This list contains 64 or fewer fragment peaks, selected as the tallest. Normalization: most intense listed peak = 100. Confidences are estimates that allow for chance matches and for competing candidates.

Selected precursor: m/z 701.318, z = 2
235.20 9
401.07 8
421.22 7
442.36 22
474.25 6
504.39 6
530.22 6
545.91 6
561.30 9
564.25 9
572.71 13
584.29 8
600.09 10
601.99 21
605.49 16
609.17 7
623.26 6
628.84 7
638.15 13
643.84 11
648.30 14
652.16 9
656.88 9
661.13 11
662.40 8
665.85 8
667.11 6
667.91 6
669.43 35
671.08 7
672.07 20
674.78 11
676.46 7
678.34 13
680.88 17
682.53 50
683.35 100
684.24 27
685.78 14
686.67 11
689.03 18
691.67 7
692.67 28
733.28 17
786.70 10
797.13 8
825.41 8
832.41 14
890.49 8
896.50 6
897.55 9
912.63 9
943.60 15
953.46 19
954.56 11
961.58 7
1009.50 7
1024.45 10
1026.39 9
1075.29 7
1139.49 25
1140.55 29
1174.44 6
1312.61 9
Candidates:
  YVDAGYQTQNDK [0.99]
Modified residues: none
Cleavages seen: 9 of 11
Protein's organism: Ceratopteris richardii
Measured neutral mass: 1400.621 Da
Matched peaks: b6 (669.43), b10 (1140.55), precursor-18(2+) (692.67), y10 (1139.49), y8 (953.46), y6 (733.28), y5 (605.49), y8+i (954.56), y9 (1024.45), a2 (235.20), b9 (1026.39), a4 (421.22), b9-17 (1009.50), y7 (896.50), y4 (504.39)

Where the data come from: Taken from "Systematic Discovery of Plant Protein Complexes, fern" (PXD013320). This one is from Ceratopteris richardii. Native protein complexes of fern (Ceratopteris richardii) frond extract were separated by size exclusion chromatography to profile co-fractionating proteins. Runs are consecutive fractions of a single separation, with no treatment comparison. Sample details: run type: fraction series; material: frond extract; extract: native extract, size exclusion chromatography. Protease used: trypsin. MS/MS acquired on Orbitrap Fusion. Expect fragment mass errors of up to 0.5 m/z.